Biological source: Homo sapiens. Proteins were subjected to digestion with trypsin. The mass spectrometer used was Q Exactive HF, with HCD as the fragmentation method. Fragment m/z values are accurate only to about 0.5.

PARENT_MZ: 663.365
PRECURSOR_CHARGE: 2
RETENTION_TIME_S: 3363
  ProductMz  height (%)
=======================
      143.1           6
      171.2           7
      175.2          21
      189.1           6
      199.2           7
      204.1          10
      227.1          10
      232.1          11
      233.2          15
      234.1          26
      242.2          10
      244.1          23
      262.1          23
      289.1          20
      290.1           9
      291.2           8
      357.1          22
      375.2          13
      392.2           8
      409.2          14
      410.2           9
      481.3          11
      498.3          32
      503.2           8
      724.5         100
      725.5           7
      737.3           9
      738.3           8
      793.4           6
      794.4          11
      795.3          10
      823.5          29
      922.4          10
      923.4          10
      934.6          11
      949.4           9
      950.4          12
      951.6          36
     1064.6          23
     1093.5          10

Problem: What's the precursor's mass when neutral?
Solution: The value is 1324.715 Da, the product of (m/z − 1.00728) and 2.

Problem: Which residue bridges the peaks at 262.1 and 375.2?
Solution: Observed 113.1, residue mass 113.1, matched to leucine or isoleucine (L/I).

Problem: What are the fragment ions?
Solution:
ion	m/z
y1 +R	175.2
y4 +PIL	498.3
y6 +PE	724.5
y7 +V	823.5
y8 +Q	951.6
y9 +I	1064.6
b2 +C(+57.02)T	262.1
b3 +I	375.2
b4 +Q	503.2
y4-NH3	481.3
y8-NH3	934.6
b2-H2O	244.1
b3-H2O	357.1
a2	234.1
y6 isotope	725.5

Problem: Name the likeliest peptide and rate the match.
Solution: C(+57.02)TIQVPEPILR
How sure: 99%

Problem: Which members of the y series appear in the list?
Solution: y1, y4, y6, y7, y8 and y9.

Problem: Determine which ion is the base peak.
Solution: That peak, m/z 724.5, is y6: the last 6 residues (PEPILR), charge 1+.

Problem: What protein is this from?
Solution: ATP-dependent RNA helicase DHX30 (DHX30, Q7L2E3), residues 346 to 356.